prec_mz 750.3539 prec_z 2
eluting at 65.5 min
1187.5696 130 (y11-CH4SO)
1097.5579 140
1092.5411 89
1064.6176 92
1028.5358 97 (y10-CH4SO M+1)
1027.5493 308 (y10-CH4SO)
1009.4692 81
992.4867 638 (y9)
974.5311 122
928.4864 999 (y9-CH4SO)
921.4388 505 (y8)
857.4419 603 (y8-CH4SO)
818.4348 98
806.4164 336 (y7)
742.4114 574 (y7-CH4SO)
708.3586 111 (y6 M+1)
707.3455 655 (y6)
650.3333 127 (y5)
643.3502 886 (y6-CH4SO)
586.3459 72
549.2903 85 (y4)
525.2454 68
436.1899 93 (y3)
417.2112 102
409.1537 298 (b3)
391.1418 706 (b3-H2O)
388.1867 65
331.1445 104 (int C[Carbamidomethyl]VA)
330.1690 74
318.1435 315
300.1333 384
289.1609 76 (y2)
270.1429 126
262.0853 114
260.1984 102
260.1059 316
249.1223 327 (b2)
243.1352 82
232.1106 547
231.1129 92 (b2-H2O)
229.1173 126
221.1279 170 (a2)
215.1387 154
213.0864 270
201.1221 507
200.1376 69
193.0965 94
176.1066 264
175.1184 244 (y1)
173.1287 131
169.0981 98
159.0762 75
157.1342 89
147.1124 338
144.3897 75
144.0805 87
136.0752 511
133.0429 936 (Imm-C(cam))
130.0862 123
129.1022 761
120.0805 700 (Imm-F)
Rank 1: FTC[Carbamidomethyl]VADVGTIM[Oxidation]NR 0.99
Modifications: carbamidomethylation on C3 and oxidation on M11
Calculated monoisotopic mass: 1498.6908 Da
Mass error: +1.6 ppm
Matched intensity: 59%
Cleavages seen: 11 of 12
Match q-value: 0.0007
Measured neutral mass: 1498.693 Da

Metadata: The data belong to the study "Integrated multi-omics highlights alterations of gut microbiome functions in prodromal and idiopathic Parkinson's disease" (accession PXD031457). Digest: trypsin. MS instrument: Q Exactive HF.